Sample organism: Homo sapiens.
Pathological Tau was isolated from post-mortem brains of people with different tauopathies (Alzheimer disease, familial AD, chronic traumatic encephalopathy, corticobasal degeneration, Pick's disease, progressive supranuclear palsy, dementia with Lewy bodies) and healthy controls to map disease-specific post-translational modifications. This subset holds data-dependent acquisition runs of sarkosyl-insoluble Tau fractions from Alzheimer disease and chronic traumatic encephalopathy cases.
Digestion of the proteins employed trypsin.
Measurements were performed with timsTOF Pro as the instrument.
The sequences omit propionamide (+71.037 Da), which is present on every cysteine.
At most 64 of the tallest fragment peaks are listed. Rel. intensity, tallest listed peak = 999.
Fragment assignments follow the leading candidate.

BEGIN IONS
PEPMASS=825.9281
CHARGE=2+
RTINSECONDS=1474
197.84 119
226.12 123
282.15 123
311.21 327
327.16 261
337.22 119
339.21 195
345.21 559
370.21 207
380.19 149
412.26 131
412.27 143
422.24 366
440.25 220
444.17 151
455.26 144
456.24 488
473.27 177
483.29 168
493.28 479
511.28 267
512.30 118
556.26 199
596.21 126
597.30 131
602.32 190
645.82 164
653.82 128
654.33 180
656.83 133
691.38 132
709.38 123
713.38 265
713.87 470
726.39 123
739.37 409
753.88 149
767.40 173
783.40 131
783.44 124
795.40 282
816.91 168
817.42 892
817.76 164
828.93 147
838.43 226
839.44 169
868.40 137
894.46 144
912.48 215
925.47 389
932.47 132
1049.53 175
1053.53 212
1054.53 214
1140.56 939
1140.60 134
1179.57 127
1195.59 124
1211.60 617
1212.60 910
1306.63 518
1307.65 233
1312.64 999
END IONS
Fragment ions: y3 +PTK at 345.21, y4 +Q at 473.27, y5 +E at 602.32, y6 +H at 739.37, y7 +V at 838.43, y8 +S at 925.47, y9 +Q at 1053.53, y10 +S at 1140.56, y11 +A at 1211.60, y12 +T at 1312.64, y12 2+ at 656.83, y13 2+ +L at 713.38, b3 +GPA at 226.12, b4 +L at 339.21, b5 +T at 440.25, b6 +A at 511.28, b8 +SQ at 726.39, b10 +SV at 912.48, b11 +H at 1049.53, b13 +EQ at 1306.63, b13 2+ at 653.82, y4-H2O at 455.26, y4-NH3 at 456.24, y11-H2O 2+ at 597.30, b5-H2O at 422.24, b6-H2O at 493.28, b9-H2O at 795.40, b10-H2O at 894.46, a4 at 311.21, a5 at 412.26, a6 at 483.29, parent-H2O 2+ at 816.91, parent-NH3 2+ at 817.42, int. QPT at 327.16, b13 2+ M+1 at 654.33, y9 M+1 at 1054.53, y11 M+1 at 1212.60
Candidate peptides:
1. GPALTASQSVHEQPTK [near certain, 99%]
Modified residues: none
Mass error: +2.6 ppm
Explained intensity: 74%
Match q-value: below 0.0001
Protein's organism: Homo sapiens
Neutral mass: 1649.842 Da
Specificity: one end was not made by the enzyme